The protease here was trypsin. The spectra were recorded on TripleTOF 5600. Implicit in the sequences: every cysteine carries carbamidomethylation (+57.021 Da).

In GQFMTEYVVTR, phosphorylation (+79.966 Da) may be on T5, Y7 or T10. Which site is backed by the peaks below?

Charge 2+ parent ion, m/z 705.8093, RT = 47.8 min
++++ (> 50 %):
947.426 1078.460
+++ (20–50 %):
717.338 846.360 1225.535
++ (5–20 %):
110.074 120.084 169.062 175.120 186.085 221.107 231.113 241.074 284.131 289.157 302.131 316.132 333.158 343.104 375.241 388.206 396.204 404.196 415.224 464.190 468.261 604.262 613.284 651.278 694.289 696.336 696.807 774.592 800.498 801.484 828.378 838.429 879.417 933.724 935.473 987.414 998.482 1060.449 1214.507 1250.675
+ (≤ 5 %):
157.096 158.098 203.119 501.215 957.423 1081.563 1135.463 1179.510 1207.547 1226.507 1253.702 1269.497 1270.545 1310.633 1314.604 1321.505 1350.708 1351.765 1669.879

The modification is on Y7: GQFMTEY[+79.9663]VVTR. The observation of b6 at 694.289, y5 at 717.338 and y6 at 846.360 is consistent with Y7 and inconsistent with T5. The evidence from y3 at 375.241 and b9 at 1135.463 fits Y7 and not T10.

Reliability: firm, 99%
Ions assigned:
- 169.062: b2-NH3
- 175.120: y1
- 186.085: b2
- 316.132: b3-NH3
- 333.158: b3
- 343.104: int. Y[+79.9663]V
- 375.241: y3
- 464.190: b4
- 604.262: y9-H2O²⁺
- 694.289: b6
- 696.807: p-H2O²⁺
- 717.338: y5
- 828.378: y6-H2O
- 846.360: y6
- 947.426: y7
- 1060.449: y8-H2O
- 1078.460: y8
- 1135.463: b9
- 1225.535: y9